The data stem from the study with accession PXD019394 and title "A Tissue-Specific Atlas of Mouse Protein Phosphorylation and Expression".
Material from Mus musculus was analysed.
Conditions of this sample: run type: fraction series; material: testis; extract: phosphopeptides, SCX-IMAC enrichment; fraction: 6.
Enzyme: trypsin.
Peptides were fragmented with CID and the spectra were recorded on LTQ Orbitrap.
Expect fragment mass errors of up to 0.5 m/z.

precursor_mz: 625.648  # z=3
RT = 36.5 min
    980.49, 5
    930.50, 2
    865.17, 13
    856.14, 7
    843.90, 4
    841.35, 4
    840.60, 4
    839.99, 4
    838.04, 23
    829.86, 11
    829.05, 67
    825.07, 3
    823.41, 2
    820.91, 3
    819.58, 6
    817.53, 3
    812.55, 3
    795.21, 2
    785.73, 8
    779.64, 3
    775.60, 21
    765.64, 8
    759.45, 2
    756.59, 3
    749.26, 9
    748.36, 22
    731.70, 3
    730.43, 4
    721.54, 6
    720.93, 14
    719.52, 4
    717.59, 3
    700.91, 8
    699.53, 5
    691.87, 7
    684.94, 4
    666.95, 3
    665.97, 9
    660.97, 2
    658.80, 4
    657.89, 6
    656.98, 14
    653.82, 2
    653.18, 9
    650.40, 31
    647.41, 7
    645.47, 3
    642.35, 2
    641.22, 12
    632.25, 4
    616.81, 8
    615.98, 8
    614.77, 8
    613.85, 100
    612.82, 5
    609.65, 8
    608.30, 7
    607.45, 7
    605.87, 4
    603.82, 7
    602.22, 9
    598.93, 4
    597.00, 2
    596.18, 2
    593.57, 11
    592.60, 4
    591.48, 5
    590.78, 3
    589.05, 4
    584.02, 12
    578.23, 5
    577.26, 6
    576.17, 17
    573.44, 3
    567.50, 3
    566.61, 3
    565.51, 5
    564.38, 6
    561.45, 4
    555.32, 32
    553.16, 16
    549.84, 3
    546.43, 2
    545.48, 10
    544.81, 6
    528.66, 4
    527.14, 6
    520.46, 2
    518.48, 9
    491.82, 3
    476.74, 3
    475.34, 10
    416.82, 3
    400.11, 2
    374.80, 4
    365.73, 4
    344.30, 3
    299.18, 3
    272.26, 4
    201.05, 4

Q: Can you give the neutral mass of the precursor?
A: Using (m/z − 1.00728) × 3, the mass is 1873.922 Da.

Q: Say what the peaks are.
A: y4 475.34, y5 576.17, y6 647.41, y7 748.36, y8 819.58, y10++ 518.48, y13++ 665.97, y16++ 838.04, b5 545.48, b8 840.60, b13++ 650.40, b17++ 865.17, y13-H2O++ 656.98, y14-H2O++ 720.93, b11-H2O++ 555.32, y16-H2O++ or b16++ 829.05, b5 isotope 546.43, y5 isotope 577.26, y7 isotope 749.26

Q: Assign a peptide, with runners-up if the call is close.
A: SLSEQPVVDTATATEQAK, probability 99%

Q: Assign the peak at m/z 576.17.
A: The ion at m/z 576.17 is y5, corresponding to the last 5 residues (TEQAK), charge 1+.

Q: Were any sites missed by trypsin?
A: None were missed.